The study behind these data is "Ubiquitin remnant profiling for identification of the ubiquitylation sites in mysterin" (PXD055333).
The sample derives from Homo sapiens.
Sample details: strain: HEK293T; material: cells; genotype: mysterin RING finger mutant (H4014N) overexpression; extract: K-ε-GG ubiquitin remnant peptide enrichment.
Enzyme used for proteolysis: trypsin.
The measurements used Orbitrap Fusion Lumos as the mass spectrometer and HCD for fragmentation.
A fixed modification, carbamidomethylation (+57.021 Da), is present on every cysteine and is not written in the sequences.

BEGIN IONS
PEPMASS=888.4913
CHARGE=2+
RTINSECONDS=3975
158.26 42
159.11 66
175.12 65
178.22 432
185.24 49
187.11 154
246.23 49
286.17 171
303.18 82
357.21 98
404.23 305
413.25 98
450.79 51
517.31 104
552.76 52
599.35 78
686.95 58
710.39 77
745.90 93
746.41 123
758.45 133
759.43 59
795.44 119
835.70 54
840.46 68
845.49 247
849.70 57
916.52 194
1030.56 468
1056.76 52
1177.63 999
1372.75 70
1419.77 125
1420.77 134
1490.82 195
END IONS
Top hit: SVVAK[GG]FNASQLITQR [secure, 99%]
Chemical formula: C77H130N24O24
Calculated monoisotopic mass: 1774.9690 Da
Intensity explained: 79%
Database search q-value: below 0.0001
Protein: Prohibitin-2 (PHB2, Q99623)
Protein positions: 143-157
Precursor neutral mass: 1774.968 Da
Peak labels: {"a2": 159.11, "y1": 175.12, "b2": 187.11, "b3": 286.17, "y2": 303.18, "b4": 357.21, "y3": 404.23, "y4": 517.31, "b5": 599.35, "y11^2": 710.39, "y12^2": 745.90, "b6": 746.41, "y6": 758.45, "y13^2": 795.44, "y7": 845.49, "y8": 916.52, "y9": 1030.56, "y10": 1177.63, "b12": 1372.75, "y11": 1419.77, "y11 isotope": 1420.77, "y12": 1490.82}